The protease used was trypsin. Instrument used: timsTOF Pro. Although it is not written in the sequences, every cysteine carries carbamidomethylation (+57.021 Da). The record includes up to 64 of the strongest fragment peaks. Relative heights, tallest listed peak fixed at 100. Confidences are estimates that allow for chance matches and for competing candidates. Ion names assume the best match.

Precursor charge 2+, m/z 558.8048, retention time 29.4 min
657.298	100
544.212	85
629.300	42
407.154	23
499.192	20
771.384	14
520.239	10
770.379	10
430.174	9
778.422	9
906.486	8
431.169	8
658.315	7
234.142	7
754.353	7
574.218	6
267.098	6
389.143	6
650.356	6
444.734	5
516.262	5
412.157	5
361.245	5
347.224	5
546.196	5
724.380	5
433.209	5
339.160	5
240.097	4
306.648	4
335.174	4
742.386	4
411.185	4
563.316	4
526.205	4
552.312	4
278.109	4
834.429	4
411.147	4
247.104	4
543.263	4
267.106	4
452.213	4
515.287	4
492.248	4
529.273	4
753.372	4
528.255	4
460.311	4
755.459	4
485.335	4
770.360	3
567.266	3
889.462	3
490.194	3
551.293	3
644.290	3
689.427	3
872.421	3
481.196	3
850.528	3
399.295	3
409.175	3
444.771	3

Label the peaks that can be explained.
- y2+ +SK, 234.142
- y3+ +L, 347.224
- y4+ +I, 460.311
- b2+ +HE, 267.106
- b3+ +Y, 430.174
- b4+ +N, 544.212
- b5+ +I, 657.298
- b6+ +I, 770.379
- b3-H2O+, 412.157
- b4-H2O+, 526.205
- a5+, 629.300
- a6+, 742.386
- int. YN, 278.109
- int. EYN-H2O, 389.143
- int. EYN, 407.154
- int. EYNI, 520.239

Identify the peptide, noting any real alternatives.
- HEYNIILSK | 95%

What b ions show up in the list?
b2, b3, b4, b5 and b6.

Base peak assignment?
The ion b5+ accounts for m/z 657.298: the first 5 residues (HEYNI), charge 1+.